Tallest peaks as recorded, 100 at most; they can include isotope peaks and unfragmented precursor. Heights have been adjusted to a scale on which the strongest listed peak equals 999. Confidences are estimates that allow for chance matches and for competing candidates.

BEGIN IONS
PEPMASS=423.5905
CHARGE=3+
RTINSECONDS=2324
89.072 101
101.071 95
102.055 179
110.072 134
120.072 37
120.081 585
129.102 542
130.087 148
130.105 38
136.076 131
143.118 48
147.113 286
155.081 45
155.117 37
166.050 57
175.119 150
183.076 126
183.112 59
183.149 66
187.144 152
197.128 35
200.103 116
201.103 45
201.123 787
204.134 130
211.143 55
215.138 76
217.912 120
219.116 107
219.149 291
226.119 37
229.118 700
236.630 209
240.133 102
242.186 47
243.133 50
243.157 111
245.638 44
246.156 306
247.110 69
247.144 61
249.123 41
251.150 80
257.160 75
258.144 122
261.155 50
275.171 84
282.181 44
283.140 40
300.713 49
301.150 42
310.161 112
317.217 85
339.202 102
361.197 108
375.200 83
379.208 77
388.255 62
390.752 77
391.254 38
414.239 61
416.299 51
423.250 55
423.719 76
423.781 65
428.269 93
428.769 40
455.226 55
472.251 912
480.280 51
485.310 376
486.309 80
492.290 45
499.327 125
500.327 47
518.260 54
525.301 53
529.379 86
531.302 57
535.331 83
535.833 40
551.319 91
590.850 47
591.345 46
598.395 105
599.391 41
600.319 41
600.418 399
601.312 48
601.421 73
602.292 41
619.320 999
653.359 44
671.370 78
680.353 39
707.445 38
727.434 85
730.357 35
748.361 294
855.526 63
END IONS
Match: AQTLKELPLQK
Estimated probability: 99%
Monoisotopic mass: 1267.7500 Da; Mass error: -0.2 ppm; Cleavages seen: 9 of 10; Protein match: Sorbin and SH3 domain-containing protein 1 (Sorbs1, Q62417); Order taken from the database: A1-Q2
Peak annotations:
mz,ion
129.102,y1-H2O
485.310,y4
147.113,y1
102.055,E immonium
130.087,y1-NH3
183.076,b2-NH3
258.144,y2-NH3
200.103,b2
243.157,y4 2+
598.395,y5
101.071,Q immonium
428.269,y7 2+
727.434,y6
275.171,y2
535.331,y9 2+
486.309,y4 isotope
671.370,b6
257.160,y2-H2O
855.526,y7
388.255,y3
414.239,b4
525.301,b5-NH3
590.850,y10-NH3 2+
653.359,b6-H2O
301.150,b3
535.833,y9 2+ isotope
428.769,y7 2+ isotope
283.140,b3-H2O
130.105,y1-H2O isotope

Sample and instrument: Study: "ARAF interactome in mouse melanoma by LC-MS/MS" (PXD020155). Sampled organism(s): Mus musculus. Sample details: strain: NRAS-mutated mouse melanoma cells; material: cultured melanoma cells; medium: HAM F-12 with 10% fetal bovine serum; extract: anti-ARAF immunoprecipitation, on-bead tryptic digest. Enzyme: trypsin. The mass spectrometer used was Q Exactive HF-X, with HCD as the fragmentation method.